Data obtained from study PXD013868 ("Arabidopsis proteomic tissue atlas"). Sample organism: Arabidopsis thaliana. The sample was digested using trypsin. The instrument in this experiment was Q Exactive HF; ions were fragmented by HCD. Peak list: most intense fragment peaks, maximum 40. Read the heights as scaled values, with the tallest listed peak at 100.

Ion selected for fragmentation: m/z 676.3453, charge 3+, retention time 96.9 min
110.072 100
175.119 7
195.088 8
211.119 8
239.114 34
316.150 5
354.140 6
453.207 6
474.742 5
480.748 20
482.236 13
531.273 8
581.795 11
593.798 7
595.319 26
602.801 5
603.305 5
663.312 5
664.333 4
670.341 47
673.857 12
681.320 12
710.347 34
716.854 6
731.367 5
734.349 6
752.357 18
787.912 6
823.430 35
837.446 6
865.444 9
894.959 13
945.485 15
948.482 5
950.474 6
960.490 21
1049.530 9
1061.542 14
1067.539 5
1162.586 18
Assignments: y1 = 175.119, y4 = 482.236, y5 = 595.319, y6 = 710.347, y7 = 823.430, y8 = 960.490, y8²⁺ = 480.748, y9 = 1061.542, y9²⁺ = 531.273, y10 = 1162.586, y10²⁺ = 581.795, y12²⁺ = 673.857, y13²⁺ = 731.367, y14²⁺ = 787.912, y15²⁺ = 837.446, y16²⁺ = 894.959, y17²⁺ = 945.485, b2 = 239.114, b3 = 354.140, b4 = 453.207, b6 = 681.320, b7 = 752.357, b8 = 865.444, b10 = 1067.539, b11²⁺ = 602.801, b13²⁺ = 716.854, b6-H2O = 663.312, b7-H2O = 734.349, b9-H2O = 948.482, b9-H2O²⁺ = 474.742, b10-H2O = 1049.530, b11-H2O²⁺ = 593.798, a2 = 211.119, precursor-H2O³⁺ = 670.341, internal TDV = 316.150, imm(H) = 110.072, b11²⁺ M+1 = 603.305
Possible peptides:
1. HTDVLDAITTHLDIGSYR (confident)
Chemical formula: C88H139N25O30 | Calculated mass: 2026.0120 Da | Precursor error: +1.0 ppm | Share of listed intensity explained: 97%